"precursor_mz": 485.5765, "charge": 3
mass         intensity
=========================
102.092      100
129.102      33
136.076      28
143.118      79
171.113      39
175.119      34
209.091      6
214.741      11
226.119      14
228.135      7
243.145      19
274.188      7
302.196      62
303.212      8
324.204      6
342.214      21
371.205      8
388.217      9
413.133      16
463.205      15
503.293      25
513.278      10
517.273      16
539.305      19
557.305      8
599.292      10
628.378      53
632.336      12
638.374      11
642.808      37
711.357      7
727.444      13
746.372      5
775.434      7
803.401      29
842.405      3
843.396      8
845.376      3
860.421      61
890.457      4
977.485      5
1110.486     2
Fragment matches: y1 +R at 175.119; y4 +VHQ at 539.305; y5 +V at 638.374; y6 +H at 775.434; y6^2 at 388.217; y7 +D at 890.457; y8 +S at 977.485; y10^2 +GY at 599.292; y11^2 +S at 642.808; b2 +AV at 171.113; a2 at 143.118; immonium Y at 136.076
Proposed peptide: AVSGYSDHVVHQR
Confidence in the match: 0.99
Other candidates: none
Precursor error: +1.0 ppm
Species: Mus musculus
Order not shown by the fragments: A1-V2, G4-Y5, V10-Q12

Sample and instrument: The material is from Mus musculus. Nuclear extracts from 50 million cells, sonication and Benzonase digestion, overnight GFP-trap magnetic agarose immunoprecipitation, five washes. Experimental condition: material: nuclear extract; extract: GFP-trap immunoprecipitate. Protease used: trypsin. How were the spectra acquired? On Q Exactive HF-X, using HCD.